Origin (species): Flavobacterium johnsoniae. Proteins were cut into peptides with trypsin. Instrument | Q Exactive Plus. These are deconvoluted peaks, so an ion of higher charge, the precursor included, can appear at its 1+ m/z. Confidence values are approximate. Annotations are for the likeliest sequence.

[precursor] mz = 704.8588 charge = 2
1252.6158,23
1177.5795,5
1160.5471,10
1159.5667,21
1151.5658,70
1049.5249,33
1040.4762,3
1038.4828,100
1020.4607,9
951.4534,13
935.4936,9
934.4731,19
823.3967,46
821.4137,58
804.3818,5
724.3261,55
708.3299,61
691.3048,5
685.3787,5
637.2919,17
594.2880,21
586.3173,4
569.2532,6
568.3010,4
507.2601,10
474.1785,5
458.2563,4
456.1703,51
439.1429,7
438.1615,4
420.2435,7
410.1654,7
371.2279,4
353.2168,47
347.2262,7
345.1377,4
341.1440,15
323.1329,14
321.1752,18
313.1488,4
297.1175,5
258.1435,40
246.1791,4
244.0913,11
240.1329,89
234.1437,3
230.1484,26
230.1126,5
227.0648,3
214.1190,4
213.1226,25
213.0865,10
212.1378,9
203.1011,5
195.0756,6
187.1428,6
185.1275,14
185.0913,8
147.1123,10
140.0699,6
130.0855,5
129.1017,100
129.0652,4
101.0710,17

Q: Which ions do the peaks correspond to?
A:
  147.1123 y1 +K
  234.1437 y2 +S
  321.1752 y3 +S
  420.2435 y4 +V
  637.2919 y6 +GC(cam)
  724.3261 y7 +S
  823.3967 y8 +V
  951.4534 y9 +Q
  1038.4828 y10 +S
  1151.5658 y11 +I
  1252.6158 y12 +T
  258.1435 b2 +(cam)-VT
  371.2279 b3 +I
  458.2563 b4 +S
  586.3173 b5 +Q
  685.3787 b6 +V
  130.0855 y1-NH3
  240.1329 b2-H2O
  353.2168 b3-H2O
  568.3010 b5-H2O
  129.1017 a1
  230.1484 a2
  101.0710 Imm-Q

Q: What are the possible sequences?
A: (cam)-VTISQVSGC(cam)VSSK, 85%; or something else, 15%

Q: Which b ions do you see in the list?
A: b2, b3, b4, b5 and b6.